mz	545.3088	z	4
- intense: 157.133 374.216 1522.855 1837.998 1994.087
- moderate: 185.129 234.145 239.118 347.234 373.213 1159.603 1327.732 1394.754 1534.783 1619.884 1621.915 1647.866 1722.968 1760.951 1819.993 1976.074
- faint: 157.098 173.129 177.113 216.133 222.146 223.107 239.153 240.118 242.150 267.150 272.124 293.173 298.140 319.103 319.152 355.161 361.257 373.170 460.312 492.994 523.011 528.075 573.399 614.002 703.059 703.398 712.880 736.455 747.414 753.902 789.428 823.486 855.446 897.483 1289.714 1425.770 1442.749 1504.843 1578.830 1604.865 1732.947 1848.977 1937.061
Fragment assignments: -
First choice: no peptide assigned
Precursor neutral mass: 2177.206 Da

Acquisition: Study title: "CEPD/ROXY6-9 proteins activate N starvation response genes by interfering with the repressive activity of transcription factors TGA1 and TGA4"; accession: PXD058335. The biological source of the sample is Arabidopsis thaliana. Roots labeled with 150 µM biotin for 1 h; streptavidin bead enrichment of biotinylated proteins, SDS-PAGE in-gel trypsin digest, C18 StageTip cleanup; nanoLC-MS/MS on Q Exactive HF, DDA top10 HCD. Sample details: strain: Col-0; material: root; treatment: biotin 150 µM, 1 h; extract: streptavidin pull-down of biotinylated proteins. The protease here was trypsin. The measurements were made on Q Exactive HF. Where isotope peaks gave a fragment's charge, it was converted to its singly charged m/z.